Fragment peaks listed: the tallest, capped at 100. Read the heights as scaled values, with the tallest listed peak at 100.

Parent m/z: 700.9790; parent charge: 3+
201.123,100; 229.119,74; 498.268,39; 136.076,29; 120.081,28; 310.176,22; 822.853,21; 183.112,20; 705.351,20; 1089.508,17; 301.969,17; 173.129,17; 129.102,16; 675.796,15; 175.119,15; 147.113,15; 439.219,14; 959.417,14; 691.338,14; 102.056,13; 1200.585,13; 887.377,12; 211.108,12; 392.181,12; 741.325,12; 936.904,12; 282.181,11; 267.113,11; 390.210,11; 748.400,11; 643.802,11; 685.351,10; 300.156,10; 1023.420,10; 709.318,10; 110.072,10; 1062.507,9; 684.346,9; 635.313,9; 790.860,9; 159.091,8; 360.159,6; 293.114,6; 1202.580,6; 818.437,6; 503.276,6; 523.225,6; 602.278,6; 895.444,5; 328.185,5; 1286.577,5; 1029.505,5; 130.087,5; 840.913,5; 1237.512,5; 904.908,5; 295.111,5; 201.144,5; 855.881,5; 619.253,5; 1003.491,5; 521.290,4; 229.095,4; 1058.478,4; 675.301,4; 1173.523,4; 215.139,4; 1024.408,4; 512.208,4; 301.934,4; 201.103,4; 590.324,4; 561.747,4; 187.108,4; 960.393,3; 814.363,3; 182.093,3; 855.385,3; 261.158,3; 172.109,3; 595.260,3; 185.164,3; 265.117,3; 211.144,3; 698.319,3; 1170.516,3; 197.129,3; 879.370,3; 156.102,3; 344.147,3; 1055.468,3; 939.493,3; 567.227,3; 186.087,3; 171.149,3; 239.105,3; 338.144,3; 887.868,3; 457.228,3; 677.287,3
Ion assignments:
| m/z | ion |
|---|---|
| 175.119 | y1 |
| 595.260 | y4 |
| 879.370 | y6 |
| 1023.420 | y8 |
| 512.208 | y8++ |
| 561.747 | y9++ |
| 1237.512 | y10 |
| 619.253 | y10++ |
| 675.796 | y11++ |
| 741.325 | y12++ |
| 822.853 | y13++ |
| 887.377 | y14++ |
| 936.904 | y15++ |
| 229.119 | b2 |
| 328.185 | b3 |
| 457.228 | b4 |
| 959.417 | y8-CH4SO |
| 1058.478 | y9-CH4SO |
| 643.802 | y11-CH4SO++ |
| 709.318 | y12-CH4SO++ |
| 904.908 | y15-CH4SO++ |
| 211.108 | b2-H2O |
| 310.176 | b3-H2O |
| 439.219 | b4-H2O |
| 602.278 | b5-H2O |
| 102.056 | a1 |
| 201.123 | a2 |
| 265.117 | int(EY-CO) |
| 293.114 | int(EY) |
| 295.111 | int(YM) |
| 360.159 | int(MLD) |
| 392.181 | int(VEY) |
| 523.225 | int(VEYM) |
| 110.072 | H immonium |
| 136.076 | Y immonium |
| 159.091 | W immonium |
What it could be:
1. EVVEYMLDVGSHM(ox)WSM(ox)R (confidence 99%)
Elemental formula: C90H137N23O29S3 | Monoisotopic mass: 2099.9115 Da | Precursor error: +1.8 ppm | Intensity explained: 51% | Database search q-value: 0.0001 | Measured neutral mass: 2099.915 Da | Order taken from the database: E1-V2, G10-S11, H12-M13, W14-M16

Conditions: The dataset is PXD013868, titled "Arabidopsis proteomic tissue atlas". The sample analysed here came from Arabidopsis thaliana. Experimental condition: strain: Columbia-0; genotype: wild type. The protein sample was treated with trypsin for digestion. Measured on Q Exactive HF (HCD).